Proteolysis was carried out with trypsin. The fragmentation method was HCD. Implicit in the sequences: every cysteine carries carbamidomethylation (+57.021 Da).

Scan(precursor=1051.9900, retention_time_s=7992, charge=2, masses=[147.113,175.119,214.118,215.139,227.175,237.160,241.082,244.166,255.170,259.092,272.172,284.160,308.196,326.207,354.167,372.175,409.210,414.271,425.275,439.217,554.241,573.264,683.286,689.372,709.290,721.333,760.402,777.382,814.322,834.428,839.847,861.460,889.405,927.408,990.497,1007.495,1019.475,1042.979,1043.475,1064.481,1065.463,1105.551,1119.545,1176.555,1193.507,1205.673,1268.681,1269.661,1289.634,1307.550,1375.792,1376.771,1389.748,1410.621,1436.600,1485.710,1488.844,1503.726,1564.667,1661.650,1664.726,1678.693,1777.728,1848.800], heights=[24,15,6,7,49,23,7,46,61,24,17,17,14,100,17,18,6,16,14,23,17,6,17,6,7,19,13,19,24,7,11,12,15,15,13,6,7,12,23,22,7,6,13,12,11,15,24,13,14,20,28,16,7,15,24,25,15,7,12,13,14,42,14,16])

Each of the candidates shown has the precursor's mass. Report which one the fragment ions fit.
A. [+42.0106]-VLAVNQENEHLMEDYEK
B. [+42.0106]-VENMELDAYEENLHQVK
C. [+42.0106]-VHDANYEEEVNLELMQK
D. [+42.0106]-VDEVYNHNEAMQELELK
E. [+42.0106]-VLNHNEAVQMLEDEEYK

Option A: [+42.0106]-VLAVNQENEHLMEDYEK.

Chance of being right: 0.99
Interpreted peaks: y(1) = 147.113, VN internal = 214.118, a(2) = 227.175, b(2)-H2O = 237.160, b(2) = 255.170, b(3)-H2O = 308.196, b(3) = 326.207, b(4) = 425.275, y(3) = 439.217, y(4) = 554.241, y(5) = 683.286, y(6) = 814.322, y(13)++ = 839.847, y(14)++ = 889.405, y(7) = 927.408, parent-H2O++ = 1042.979, parent-NH3++ = 1043.475, y(8) = 1064.481, b(10) = 1176.555, y(9) = 1193.507, b(11) = 1289.634, y(10) = 1307.550, y(11) = 1436.600, y(12) = 1564.667, y(13)-NH3 = 1661.650, b(14) = 1664.726, y(13) = 1678.693, y(15) = 1848.800